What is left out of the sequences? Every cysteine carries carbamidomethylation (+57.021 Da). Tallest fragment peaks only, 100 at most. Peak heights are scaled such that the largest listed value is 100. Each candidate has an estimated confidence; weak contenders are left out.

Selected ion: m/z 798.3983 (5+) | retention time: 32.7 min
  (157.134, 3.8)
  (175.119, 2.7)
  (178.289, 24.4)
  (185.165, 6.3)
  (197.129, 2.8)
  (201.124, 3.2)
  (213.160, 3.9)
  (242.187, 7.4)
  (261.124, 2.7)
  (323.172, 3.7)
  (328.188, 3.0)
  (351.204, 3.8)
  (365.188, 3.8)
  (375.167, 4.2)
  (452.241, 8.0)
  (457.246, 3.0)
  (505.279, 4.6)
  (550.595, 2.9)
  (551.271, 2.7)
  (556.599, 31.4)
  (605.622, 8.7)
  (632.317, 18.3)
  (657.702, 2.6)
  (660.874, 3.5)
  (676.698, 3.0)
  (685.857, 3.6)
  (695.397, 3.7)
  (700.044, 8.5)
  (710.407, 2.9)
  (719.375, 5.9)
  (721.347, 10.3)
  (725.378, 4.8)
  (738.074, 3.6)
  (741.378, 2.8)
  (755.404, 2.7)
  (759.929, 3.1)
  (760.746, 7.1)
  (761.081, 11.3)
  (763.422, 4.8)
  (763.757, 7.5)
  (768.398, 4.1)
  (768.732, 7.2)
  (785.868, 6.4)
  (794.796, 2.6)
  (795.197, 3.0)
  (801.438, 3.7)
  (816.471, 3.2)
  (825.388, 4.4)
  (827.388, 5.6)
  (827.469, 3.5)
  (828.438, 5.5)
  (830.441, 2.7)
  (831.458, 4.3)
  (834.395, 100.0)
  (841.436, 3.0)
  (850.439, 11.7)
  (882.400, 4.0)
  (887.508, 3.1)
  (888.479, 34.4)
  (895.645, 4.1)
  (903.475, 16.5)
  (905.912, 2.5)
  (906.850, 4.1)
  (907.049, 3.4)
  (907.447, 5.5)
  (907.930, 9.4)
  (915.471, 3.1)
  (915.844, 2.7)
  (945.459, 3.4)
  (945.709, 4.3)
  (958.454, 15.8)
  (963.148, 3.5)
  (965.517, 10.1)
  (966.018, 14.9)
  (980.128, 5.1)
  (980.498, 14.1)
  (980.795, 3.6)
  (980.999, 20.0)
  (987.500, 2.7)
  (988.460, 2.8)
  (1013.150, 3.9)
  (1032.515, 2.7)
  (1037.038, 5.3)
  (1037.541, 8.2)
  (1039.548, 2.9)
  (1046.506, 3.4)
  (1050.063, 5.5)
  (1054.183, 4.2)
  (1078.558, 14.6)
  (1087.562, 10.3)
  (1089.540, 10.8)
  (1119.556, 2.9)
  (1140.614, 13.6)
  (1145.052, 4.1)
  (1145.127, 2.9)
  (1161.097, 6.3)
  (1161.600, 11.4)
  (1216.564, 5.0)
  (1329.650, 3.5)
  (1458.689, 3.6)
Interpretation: DRFNVPVSDADIEKLPYITFPEGSE[+14.0157]EHTYLHAQR
Chance of being right: 40%
Alternatives: DRFNVPVSDADIEKLPYITFPEGSEE[+14.0157]HTYLHAQR (40%); other (20%)
The site of the modification is ambiguous.
Observed mass: 3986.955 Da
Peak assignments for the first candidate:
y(1)+ 175.119
VP internal 197.129
KL internal 242.187
PY internal 261.124
b(6)++ 365.188
b(10)++ 551.271
y(14)+++ 556.599
y(15)+++ 605.622
b(5)+ 632.317
PYITFP internal 719.375
y(12)++ 721.347
b(19)+++ 725.378
y(13)++ 785.868
prec-H2O^5 794.796
y(14)-H2O++ 825.388
b(7)+ 828.438
y(14)++ 834.395
b(15)-H2O++ 841.436
b(15)++ 850.439
y(7)+ 888.479
y(15)++ 907.930
b(8)+ 915.471
y(16)++ 958.454
y(24)+++ 963.148
b(17)++ 980.498
b(17)++ M+1 980.999
b(18)++ 1037.038
b(18)++ M+1 1037.541
y(27)+++ 1054.183
b(19)-H2O++ 1078.558
b(19)++ 1087.562
y(29)+++ 1119.556
y(19)++ 1145.052
b(20)++ 1161.097
b(20)++ M+1 1161.600
b(11)+ 1216.564
b(12)+ 1329.650
b(13)+ 1458.689

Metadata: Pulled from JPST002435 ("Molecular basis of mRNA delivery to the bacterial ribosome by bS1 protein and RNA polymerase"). Sample organism: Escherichia coli. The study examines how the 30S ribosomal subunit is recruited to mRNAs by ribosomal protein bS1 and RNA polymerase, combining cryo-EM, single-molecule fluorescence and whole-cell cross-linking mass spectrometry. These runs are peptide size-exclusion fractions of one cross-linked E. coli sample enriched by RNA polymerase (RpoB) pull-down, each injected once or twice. Sample details: fraction: peptide SEC fraction 5. The peptides result from digestion with trypsin. Fragment spectra were generated by HCD and measured on Orbitrap Fusion Lumos.